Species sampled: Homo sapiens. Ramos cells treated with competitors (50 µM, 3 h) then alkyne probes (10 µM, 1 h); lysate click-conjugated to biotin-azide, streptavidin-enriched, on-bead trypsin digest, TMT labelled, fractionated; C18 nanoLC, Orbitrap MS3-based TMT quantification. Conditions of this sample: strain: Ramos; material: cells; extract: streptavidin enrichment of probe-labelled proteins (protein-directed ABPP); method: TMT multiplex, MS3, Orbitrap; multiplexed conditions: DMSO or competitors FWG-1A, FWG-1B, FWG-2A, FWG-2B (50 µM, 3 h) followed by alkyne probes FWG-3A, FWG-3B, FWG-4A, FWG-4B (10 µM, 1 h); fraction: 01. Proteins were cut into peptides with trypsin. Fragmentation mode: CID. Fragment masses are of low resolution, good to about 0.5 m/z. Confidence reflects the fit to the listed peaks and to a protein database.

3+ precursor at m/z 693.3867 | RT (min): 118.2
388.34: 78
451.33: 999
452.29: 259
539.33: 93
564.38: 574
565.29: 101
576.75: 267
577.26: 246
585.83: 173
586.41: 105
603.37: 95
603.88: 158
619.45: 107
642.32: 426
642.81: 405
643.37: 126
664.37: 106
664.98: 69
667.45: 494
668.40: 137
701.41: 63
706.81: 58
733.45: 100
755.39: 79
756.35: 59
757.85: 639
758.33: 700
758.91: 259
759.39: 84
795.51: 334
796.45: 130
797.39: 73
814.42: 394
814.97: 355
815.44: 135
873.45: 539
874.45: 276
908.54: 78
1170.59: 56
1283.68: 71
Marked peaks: y1 451.33; y1+i 452.29; y2 564.38; y2+i 565.29; b9-H2O^2 576.75; b9^2 585.83; y8^2 603.37; b10^2 642.32; y3 667.45; y3+i 668.40; b11^2 706.81; b12^2 758.33; y4 795.51; y4+i 796.45; b13^2 814.42; b6 873.45; b6+i 874.45; y5 908.54; b9 1170.59; b10 1283.68
What it could be:
1. [+304.2071]-SSGSSYPSLLQCLK[+304.2071]	0.90
Modifications: a TMTpro tag on the N-terminus and a TMTpro tag on K14; Formula: C79[13C]14H154N18[15N]4O28S; Monoisotopic mass: 2077.1375 Da; Precursor error: +0.4 ppm; From protein: Trypsin (P00761); Residues: 134-147